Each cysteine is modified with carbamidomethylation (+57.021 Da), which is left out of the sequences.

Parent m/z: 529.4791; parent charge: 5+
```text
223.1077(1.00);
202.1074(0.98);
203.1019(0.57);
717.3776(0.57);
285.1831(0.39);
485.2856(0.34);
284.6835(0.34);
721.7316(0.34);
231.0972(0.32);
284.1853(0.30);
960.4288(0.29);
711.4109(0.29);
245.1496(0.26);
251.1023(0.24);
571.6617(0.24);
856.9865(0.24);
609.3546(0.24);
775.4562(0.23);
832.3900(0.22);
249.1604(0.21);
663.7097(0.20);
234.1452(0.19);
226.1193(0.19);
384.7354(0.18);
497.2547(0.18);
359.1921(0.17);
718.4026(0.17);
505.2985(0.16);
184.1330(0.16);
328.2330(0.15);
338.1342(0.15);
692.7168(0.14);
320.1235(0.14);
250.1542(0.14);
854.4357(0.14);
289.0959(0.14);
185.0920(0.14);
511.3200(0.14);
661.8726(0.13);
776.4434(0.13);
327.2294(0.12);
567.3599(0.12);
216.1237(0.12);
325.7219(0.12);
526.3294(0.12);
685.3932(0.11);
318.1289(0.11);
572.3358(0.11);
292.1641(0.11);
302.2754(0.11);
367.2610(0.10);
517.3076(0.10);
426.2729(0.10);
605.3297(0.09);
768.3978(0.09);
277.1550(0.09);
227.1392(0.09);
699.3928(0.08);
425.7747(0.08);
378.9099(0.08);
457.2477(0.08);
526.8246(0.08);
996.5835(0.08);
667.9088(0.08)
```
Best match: TESYSSYIYKVLKQVHPDTGISK 0.99
Chemical formula: C120H187N29O38 | Calculated monoisotopic mass: 2642.3592 Da | Explained intensity: 36% | Backbone bonds with an ion: 15 of 22 | Species: Ectocarpus siliculosus | Measured neutral mass: 2642.359 Da | Order not fixed by the main ion series: T1-E2, K13-V15, P17-D18, T19-I21, S22-K23
Peaks accounted for: 203.1019: a2+, 717.3776: y7+, 721.7316: y19+++, 231.0972: b2+, 711.4109: y13++, 571.6617: y15+++, 856.9865: y15++, 609.3546: y16+++, 775.4562: y14++, 663.7097: y17+++, 234.1452: y2+, 359.1921: y7++, 505.2985: y5+, 338.1342: int SYS, 692.7168: y18+++, 320.1235: int SYS-H2O, 854.4357: y8+, 661.8726: y12++, 318.1289: b3+, 517.3076: y14+++, 605.3297: y11++

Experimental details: The biological material was derived from Ectocarpus siliculosus. Conditions of this sample: strain: Ec32; material: histones from isolated nuclei; extract: acid-extracted histones, SDS-PAGE gel band, protease digest. The digestion used trypsin. The spectra come from Q Exactive HF-X, and fragmentation was by HCD.